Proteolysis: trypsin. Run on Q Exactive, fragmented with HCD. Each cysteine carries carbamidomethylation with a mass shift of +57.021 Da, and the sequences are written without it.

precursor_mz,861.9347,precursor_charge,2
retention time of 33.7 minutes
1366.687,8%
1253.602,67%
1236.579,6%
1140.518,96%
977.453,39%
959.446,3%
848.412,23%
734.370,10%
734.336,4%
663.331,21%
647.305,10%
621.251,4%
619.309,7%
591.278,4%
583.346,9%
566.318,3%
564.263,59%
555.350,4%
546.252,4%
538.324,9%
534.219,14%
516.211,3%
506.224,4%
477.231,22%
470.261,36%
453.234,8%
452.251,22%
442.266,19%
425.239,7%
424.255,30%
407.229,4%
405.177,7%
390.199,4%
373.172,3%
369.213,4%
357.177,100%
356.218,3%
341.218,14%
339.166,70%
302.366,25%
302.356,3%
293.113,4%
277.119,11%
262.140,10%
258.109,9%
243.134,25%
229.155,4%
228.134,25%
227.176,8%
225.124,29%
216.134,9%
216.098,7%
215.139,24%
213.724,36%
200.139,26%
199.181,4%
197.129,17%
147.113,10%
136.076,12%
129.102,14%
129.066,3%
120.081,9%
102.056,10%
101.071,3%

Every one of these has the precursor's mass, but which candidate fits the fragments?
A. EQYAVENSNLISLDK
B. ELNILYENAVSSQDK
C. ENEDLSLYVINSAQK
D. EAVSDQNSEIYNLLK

B, which is ELNILYENAVSSQDK. In terms of matched b and y ions, the counts are 4 for A, 16 for B, 1 for C and 1 for D.

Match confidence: 0.99
Explained peaks: {"147.113": "y1", "262.140": "y2", "390.199": "y3", "477.231": "y4", "564.263": "y5", "663.331": "y6", "734.370": "y7", "848.412": "y8", "977.453": "y9", "1140.518": "y10", "1253.602": "y11", "1366.687": "y12", "243.134": "b2", "357.177": "b3", "470.261": "b4", "583.346": "b5", "129.102": "y1-H2O", "373.172": "y3-NH3", "546.252": "y5-H2O", "959.446": "y9-H2O", "1236.579": "y11-NH3", "225.124": "b2-H2O", "339.166": "b3-H2O", "452.251": "b4-H2O", "453.234": "b4-NH3", "566.318": "b5-NH3", "102.056": "a1", "215.139": "a2", "442.266": "a4", "555.350": "a5", "199.181": "IL-CO internal", "200.139": "LN-CO internal", "216.098": "SQ internal", "227.176": "IL internal", "228.134": "LN internal", "293.113": "YE internal", "341.218": "LNI internal", "101.071": "imm(Q)", "136.076": "imm(Y)"}